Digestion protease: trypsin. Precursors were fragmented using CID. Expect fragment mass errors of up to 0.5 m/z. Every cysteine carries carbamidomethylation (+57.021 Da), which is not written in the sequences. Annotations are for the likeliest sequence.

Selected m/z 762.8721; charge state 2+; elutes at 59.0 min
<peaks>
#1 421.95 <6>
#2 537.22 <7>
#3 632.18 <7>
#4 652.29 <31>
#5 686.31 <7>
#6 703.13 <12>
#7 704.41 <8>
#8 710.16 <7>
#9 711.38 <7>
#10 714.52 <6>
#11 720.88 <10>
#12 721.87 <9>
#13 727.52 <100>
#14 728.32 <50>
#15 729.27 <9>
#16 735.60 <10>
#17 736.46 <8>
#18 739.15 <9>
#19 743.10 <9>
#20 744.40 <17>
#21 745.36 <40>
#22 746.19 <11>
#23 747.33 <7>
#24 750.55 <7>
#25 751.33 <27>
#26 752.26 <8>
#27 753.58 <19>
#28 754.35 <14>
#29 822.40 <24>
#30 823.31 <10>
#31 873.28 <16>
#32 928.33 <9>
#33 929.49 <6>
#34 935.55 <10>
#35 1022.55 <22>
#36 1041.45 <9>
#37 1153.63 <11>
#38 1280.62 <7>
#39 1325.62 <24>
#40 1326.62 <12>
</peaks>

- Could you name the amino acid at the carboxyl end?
  Lysine (K)

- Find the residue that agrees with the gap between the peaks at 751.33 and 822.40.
  The gap equals 71.07 and corresponds to alanine (A), which has a residue mass of 71.04.

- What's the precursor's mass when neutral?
  1523.730 Da, obtained as 2 × (m/z − 1.00728).

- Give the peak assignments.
  537.22,y(4)
652.29,y(5) +D
751.33,y(6) +V
822.40,y(7) +A
935.55,y(8) +L
1022.55,y(9) +S
1153.63,y(10) +M
1325.62,y(12) +GD
727.52,y(13)²⁺ +Q
873.28,b(9)
686.31,b(7)-NH3
752.26,y(6) iso1
823.31,y(7) iso1
1326.62,y(12) iso1

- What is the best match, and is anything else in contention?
  AQGDMSLAVDYLNK
Reliability: 99%